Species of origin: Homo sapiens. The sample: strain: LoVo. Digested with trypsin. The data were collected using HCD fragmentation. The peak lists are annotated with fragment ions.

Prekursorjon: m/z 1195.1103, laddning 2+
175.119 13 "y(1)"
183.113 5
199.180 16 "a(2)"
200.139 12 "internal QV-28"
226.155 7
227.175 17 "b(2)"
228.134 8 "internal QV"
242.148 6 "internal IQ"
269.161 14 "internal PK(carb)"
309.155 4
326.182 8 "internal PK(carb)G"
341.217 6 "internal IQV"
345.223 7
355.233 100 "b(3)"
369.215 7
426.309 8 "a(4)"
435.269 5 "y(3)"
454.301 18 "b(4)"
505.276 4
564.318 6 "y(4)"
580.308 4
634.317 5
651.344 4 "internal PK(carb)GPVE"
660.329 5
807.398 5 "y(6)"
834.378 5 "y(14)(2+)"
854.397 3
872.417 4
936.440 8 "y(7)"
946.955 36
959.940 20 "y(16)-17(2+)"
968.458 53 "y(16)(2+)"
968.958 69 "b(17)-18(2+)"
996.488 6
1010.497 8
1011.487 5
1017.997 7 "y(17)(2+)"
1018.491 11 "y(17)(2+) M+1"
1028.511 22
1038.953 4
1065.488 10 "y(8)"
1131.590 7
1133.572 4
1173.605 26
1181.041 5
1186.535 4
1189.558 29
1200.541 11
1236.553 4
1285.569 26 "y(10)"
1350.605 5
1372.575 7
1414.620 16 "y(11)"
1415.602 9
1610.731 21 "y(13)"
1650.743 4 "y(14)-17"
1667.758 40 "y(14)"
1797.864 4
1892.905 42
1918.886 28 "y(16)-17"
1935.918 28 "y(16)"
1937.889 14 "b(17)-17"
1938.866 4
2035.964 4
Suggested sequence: LIQVPK(carb)GPVEGYEENEEFLR, 99%
PTMs: carbamylation on K6; Theoretical neutral mass: 2388.1961 Da; Mass error: +4.1 ppm; Explained intensity: 67%; Observed mass: 2388.206 Da